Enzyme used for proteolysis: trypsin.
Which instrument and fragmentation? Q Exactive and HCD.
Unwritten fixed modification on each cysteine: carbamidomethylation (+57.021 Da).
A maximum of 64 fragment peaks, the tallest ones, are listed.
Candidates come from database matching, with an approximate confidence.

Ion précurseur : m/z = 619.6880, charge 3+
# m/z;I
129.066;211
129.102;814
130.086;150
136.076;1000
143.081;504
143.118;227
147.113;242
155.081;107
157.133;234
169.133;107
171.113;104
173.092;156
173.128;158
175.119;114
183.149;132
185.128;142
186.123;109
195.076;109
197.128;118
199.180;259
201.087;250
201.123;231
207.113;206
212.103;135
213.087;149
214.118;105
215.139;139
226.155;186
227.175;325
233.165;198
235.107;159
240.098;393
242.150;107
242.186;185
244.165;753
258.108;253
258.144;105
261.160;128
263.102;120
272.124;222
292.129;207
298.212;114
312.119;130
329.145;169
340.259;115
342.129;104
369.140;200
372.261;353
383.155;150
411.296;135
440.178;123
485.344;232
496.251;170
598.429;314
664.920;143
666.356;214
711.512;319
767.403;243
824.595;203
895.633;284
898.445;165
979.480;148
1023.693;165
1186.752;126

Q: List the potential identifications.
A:
1. AAEQEAAYQALLLLKPK (very strong, 99%)

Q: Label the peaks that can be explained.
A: 147.113 [y1], 244.165 [y2], 372.261 [y3], 485.344 [y4], 598.429 [y5], 711.512 [y6], 824.595 [y7], 895.633 [y8], 1023.693 [y9], 1186.752 [y10], 664.920 [y12++], 143.081 [b2], 272.124 [b3], 129.102 [y1-H2O], 130.086 [y1-NH3], 226.155 [y2-H2O], 383.155 [b4-NH3], 298.212 [int ALL], 329.145 [int AEQ], 340.259 [int LLL], 411.296 [int ALLL], 136.076 [imm Y]

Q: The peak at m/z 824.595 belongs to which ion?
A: The ion observed at m/z 824.595 is y7. It represents the last 7 residues (LLLLKPK), charge 1+.